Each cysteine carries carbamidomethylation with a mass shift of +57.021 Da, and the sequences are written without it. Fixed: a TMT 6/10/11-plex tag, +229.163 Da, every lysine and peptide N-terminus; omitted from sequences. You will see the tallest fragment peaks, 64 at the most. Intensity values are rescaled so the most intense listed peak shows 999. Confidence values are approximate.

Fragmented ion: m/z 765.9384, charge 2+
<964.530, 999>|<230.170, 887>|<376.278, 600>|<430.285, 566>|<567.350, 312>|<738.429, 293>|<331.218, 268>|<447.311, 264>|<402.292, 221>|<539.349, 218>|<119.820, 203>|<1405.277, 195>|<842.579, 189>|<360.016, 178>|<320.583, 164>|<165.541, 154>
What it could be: {"TVHPEQYAK": "99%"}
PTMs: only the fixed ones
Calculated mass: 1529.8608 Da
Precursor error: +1.0 ppm
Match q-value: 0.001
Protein match: Phosphatidylinositol 5-phosphate 4-kinase type-2 gamma (PIP4K2C, Q8TBX8)
Taxon: Homo sapiens
Residues the ladder does not order: P4-E5, Q6-Y7
Matched peaks: 964.530 -> y6 | 230.170 -> cleaved tag | 376.278 -> y1 | 430.285 -> b2 | 567.350 -> b3 | 738.429 -> y4 | 331.218 -> b1 | 447.311 -> y2 | 402.292 -> a2 | 539.349 -> a3

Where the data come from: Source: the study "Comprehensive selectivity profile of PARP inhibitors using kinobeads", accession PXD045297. This one is from Homo sapiens. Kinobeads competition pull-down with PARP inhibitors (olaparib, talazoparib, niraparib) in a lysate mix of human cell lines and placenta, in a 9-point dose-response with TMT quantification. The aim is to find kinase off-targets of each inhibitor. The sample: material: lysate mix of HEK293, K-562, HepG2 cells and placenta; method: kinobeads pull-down, TMT labelled. Digestion protease: trypsin.